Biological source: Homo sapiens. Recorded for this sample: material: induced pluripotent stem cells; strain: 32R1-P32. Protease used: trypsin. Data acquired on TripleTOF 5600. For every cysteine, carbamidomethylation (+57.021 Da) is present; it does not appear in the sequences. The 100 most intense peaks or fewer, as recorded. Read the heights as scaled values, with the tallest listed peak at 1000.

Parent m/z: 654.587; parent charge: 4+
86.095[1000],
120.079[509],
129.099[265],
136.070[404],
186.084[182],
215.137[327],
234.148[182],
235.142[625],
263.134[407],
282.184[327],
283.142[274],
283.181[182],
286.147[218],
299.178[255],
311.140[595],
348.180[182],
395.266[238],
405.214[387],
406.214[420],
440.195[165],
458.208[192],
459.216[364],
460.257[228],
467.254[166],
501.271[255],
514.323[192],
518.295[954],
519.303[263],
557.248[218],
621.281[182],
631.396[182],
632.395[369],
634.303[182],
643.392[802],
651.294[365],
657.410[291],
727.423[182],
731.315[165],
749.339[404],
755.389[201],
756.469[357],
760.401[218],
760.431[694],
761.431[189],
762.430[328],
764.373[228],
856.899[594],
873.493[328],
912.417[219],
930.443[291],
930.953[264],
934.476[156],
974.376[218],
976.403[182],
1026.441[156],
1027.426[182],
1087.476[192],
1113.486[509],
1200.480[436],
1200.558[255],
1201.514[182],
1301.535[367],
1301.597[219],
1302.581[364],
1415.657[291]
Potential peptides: {"VYVPALIFGQLLTSSNYDDDEKK": "near certain, 99%"}
Monoisotopic mass: 2614.3166 Da; Matched intensity: 43%; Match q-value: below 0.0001; Protein's organism: Homo sapiens; Neutral mass: 2614.319 Da
Fragment annotation:
* 86.095 = imm. L/I
* 120.079 = imm. F
* 235.142 = a2
* 263.134 = b2
* 282.184 = internal PAL
* 395.266 = internal PALI
* 501.271 = y4-18
* 557.248 = y9^2+
* 634.303 = y5
* 643.392 = b6
* 651.294 = y11^2+
* 731.315 = y6-18
* 749.339 = y6
* 756.469 = b7
* 764.373 = y13^2+
* 856.899 = y15^2+
* 912.417 = y7
* 930.443 = y16^2+
* 930.953 = y16^2+ isotope
* 1026.441 = y8
* 1113.486 = y9
* 1200.480 = y10
* 1301.535 = y11